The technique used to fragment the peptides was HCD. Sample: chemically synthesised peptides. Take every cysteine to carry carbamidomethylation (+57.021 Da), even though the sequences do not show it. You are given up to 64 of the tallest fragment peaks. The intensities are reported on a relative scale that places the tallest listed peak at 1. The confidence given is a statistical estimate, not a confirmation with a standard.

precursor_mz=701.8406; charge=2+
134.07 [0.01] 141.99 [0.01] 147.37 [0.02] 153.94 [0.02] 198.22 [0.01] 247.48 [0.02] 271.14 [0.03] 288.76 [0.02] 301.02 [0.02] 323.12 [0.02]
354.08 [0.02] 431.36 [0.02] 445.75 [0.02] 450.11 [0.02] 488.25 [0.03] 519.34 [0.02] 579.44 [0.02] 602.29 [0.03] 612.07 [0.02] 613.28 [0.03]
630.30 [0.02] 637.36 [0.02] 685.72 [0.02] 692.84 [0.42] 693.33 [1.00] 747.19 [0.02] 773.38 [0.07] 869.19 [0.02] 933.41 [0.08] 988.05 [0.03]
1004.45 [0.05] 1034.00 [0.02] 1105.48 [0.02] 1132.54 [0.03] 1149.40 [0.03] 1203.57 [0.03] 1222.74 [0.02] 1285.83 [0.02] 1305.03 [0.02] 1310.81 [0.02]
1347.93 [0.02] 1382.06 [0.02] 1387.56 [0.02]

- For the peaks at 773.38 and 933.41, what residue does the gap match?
  The distance between the peaks is 160.03, which fits the residue mass of cysteine (C) with carbamidomethylation, 160.03.

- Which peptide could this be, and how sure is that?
  QAAKACPSTPESR (almost certain)

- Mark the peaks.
  271.14 b3, 488.25 y4, 602.29 y11(2+), 613.28 b6-17, 630.30 b6, 692.84 p-18(2+), 693.33 p-17(2+), 773.38 y7, 933.41 y8, 1004.45 y9, 1132.54 y10, 1203.57 y11

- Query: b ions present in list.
  b3 and b6.

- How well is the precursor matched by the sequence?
  Using the theoretical m/z of 701.8408, one obtains an error of -0.3 ppm.